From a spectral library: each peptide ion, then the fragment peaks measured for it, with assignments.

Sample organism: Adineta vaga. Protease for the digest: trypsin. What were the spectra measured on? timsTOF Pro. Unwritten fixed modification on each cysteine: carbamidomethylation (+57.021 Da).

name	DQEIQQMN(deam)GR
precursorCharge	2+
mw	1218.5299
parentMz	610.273
idx,peak_mz,int (%),label
1,226.083,4,b2-H2O
2,232.139,4,y2
3,244.094,6,b2
4,336.157,4,
5,347.167,8,y3
6,356.109,10,b3-NH3
7,373.137,31,b3
8,444.246,5,
9,478.209,16,y4
10,486.219,8,b4
11,502.256,5,
12,544.259,4,
13,589.240,10,y5-NH3
14,592.750,5,
15,606.268,37,y5
16,607.262,4,
17,608.271,7,
18,635.288,6,
19,681.710,4,
20,699.293,4,
21,706.382,4,
22,716.318,8,
23,717.304,25,y6-NH3
24,719.729,4,
25,734.326,100,y6
26,752.421,5,
27,812.376,4,
28,819.373,6,
29,847.380,4,
30,847.411,40,y7
31,850.420,6,
32,864.401,4,
33,892.438,13,
34,932.458,4,
35,958.438,5,y8-H2O
36,959.439,11,y8-NH3
37,976.451,43,y8
38,1020.491,6,
39,1106.480,4,
40,1108.528,4,
Certainty: 0.99